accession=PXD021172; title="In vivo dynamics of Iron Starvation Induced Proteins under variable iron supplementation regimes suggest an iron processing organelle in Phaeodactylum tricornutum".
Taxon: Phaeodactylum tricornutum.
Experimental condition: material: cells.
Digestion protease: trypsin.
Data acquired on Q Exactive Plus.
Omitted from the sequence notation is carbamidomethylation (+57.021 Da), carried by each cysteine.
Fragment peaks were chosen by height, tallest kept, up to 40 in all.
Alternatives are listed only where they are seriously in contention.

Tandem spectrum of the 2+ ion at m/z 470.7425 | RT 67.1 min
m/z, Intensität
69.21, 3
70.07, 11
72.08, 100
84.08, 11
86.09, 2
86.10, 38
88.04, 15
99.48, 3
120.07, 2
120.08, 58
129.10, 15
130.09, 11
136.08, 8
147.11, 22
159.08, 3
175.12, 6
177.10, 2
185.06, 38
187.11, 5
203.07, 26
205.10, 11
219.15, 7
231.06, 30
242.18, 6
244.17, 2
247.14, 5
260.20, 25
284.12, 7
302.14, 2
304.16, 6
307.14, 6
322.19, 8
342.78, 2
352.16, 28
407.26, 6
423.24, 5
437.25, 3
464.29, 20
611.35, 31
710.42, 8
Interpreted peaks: Imm-V at 72.08, Imm-F at 120.08, Imm-L/I at 86.10, y5 at 611.35, b2 at 231.06, int(FGF) at 352.16, a2 at 203.07, y2 at 260.20, y1 at 147.11, y4 at 464.29, y1-H2O at 129.10, a1 at 88.04, int(FG) at 205.10, Imm-K-NH3 at 84.08, y1-NH3 at 130.09, y6 at 710.42, int(VF-CO) at 219.15, y3 at 407.26, int(VFG) at 304.16, y2-H2O at 242.18, int(VF) at 247.14, int(FG-CO) at 177.10, a3 at 302.14
Peptide: DDVFGFLK [99%]
Mods: none; Molecular formula: C45H65N9O13; Calculated mass: 939.4702 Da; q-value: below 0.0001; Protein: ER membrane protein complex subunit 1 (PHATR_43900, B5Y4Q1); Position in protein: 343-350; Protein's organism: Phaeodactylum tricornutum; Observed mass: 939.470 Da